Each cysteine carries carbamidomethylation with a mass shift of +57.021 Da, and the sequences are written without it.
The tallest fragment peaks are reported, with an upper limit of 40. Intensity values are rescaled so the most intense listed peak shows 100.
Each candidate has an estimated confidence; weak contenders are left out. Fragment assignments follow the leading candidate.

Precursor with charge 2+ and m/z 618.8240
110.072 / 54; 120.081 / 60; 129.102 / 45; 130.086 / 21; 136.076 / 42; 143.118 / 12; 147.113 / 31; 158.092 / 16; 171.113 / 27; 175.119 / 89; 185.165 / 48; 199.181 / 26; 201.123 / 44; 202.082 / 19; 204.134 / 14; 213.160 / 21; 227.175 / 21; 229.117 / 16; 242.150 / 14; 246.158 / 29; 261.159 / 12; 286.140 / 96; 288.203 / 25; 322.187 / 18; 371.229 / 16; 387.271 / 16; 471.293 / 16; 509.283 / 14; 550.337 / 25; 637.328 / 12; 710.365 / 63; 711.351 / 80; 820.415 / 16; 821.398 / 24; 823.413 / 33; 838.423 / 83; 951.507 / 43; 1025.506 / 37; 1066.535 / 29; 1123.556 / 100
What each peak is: y(1) 175.119; y(2) 288.203; y(3) 387.271; y(4) 550.337; y(5) 710.365; y(6) 838.423; y(7) 951.507; y(8) 1066.535; y(9) 1123.556; b(2) 171.113; b(3) 286.140; y(1)-NH3 158.092; y(6)-NH3 821.398; a(2) 143.118; int VI-CO 185.165; int DL-CO 201.123; int VI 213.160; int DL 229.117; int LQ 242.150; imm(Y) 136.076
Peptide: IGDLQCYVIR [0.99]
Monoisotopic mass: 1235.6332 Da
Error: +0.2 ppm
Matched intensity: 59%
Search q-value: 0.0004
Stretches of unproven order: none

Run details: Species listed for the study: Spodoptera frugiperda and Trichoplusia ni. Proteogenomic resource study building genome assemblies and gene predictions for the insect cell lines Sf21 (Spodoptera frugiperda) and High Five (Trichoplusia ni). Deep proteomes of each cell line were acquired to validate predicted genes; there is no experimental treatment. Conditions of this sample: strain: Sf21; material: cells; extract: tryptic peptides, high pH reversed-phase prefractionated; method: MaxQuant Andromeda peak list, HCD FTMS. Protease: trypsin. Note that fragments of known charge are reported as if singly charged.